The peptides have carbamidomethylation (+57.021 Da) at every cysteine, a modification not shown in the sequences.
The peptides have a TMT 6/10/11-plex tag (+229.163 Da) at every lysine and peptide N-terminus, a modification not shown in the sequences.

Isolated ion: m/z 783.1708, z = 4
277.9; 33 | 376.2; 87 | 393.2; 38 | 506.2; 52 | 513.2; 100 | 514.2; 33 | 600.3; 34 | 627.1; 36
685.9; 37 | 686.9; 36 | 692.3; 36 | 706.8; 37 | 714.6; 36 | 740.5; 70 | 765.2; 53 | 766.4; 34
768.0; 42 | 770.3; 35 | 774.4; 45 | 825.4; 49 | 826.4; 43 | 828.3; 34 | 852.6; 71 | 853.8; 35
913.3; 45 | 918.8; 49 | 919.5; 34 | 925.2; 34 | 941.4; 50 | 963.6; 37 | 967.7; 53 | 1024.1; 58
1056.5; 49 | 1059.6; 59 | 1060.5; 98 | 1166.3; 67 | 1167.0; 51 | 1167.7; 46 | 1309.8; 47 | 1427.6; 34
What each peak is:
* 376.2 = y1
* 513.2 = y2
* 514.2 = y2 iso1
* 692.3 = y16³⁺ or y10²⁺
* 740.5 = y11²⁺
* 768.0 = y18³⁺
* 828.3 = b5
* 852.6 = y13²⁺
* 913.3 = y5
* 941.4 = b6
* 967.7 = b15²⁺
* 1024.1 = b16²⁺
* 1056.5 = b7
* 1059.6 = b17²⁺
* 1166.3 = b19²⁺
Candidates: {"EQEVLIDEQLHSPEGLAVDWVHK": 0.99}
Formula: C135[13C]8H223N33[15N]2O43; Calculated monoisotopic mass: 3128.6548 Da; Explained intensity: 45%; Observed mass: 3128.654 Da

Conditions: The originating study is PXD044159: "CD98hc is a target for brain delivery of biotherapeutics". Sample species: Homo sapiens. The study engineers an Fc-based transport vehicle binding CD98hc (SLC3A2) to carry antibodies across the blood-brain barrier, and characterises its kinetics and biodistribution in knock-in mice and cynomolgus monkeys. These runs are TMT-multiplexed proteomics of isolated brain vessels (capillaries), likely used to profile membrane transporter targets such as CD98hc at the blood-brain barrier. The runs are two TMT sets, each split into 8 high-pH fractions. Cleavage enzyme: trypsin. Note that the data were acquired on Orbitrap Fusion with CID fragmentation. Low-resolution MS/MS; allow 0.5 m/z on fragment masses.